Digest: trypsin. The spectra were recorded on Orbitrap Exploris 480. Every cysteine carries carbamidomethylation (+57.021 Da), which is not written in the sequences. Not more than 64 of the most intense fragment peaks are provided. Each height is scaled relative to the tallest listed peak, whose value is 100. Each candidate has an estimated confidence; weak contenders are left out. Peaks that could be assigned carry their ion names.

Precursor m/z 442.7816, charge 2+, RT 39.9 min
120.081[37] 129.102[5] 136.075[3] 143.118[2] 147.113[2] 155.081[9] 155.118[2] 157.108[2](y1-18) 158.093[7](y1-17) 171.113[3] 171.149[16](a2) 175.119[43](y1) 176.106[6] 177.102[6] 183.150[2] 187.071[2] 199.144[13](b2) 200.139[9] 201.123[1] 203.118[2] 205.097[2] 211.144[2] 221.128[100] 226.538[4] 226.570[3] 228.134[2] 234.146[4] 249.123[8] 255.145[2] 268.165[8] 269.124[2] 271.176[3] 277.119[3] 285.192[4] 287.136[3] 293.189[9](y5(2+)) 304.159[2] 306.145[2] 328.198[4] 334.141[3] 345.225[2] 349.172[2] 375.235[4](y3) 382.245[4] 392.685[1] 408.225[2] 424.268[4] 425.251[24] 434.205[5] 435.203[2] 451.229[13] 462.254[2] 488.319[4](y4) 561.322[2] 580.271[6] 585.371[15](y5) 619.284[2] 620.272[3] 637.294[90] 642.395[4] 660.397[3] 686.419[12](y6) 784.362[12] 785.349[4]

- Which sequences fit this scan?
    VVTPIISR (0.98)
Likely also present: TFGEFER/2 at m/z 443.21, with 249.12 -> b2, 304.16 -> y2, 306.15 -> b3, 451.23 -> y3, 580.27 -> y4, 637.29 -> y5, 784.36 -> y6